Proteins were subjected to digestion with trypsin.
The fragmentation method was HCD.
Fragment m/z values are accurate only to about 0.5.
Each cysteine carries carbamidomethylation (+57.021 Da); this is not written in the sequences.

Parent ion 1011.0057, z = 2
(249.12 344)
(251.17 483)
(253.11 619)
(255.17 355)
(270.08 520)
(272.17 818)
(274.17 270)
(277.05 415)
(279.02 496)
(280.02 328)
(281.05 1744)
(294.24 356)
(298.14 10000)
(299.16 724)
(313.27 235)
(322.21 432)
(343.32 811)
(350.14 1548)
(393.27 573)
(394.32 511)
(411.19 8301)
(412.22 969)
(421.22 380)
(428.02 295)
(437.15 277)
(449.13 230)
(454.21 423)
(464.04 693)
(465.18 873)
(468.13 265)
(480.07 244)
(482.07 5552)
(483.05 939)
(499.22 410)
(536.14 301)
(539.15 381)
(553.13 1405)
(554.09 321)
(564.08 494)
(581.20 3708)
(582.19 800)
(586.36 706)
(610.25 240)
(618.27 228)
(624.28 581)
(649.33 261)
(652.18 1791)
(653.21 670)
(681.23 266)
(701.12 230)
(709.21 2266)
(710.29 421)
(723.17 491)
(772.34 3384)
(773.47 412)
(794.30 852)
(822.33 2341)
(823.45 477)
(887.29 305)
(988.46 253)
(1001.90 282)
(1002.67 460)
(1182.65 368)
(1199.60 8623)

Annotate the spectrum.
{"298.14": "b2", "1199.60": "y11", "411.19": "b3", "482.07": "b4", "581.20": "b5", "772.34": "y7", "822.33": "b8", "709.21": "b7", "652.18": "b6", "281.05": "b2-NH3", "553.13": "a5", "412.22": "b3 iso1", "483.05": "b4 iso1", "465.18": "b4-NH3", "794.30": "a8", "272.17": "y2", "343.32": "y3", "582.19": "b5 iso1", "586.36": "y6", "464.04": "b4-H2O", "653.21": "b6 iso1", "624.28": "a6", "393.27": "b3-H2O", "270.08": "a2", "823.45": "b8 iso1", "454.21": "a4", "710.29": "b7 iso1", "773.47": "y7 iso1", "499.22": "y5", "255.17": "y2-NH3", "887.29": "y8", "681.23": "a7", "988.46": "y9"}

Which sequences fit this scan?
1. CHLAVAGLPNTDWSGVAPR (prob. 99%)

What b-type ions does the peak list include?
b2, b3, b4, b5, b6, b7 and b8.

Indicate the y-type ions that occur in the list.
y2, y3, y5, y6, y7, y8, y9 and y11.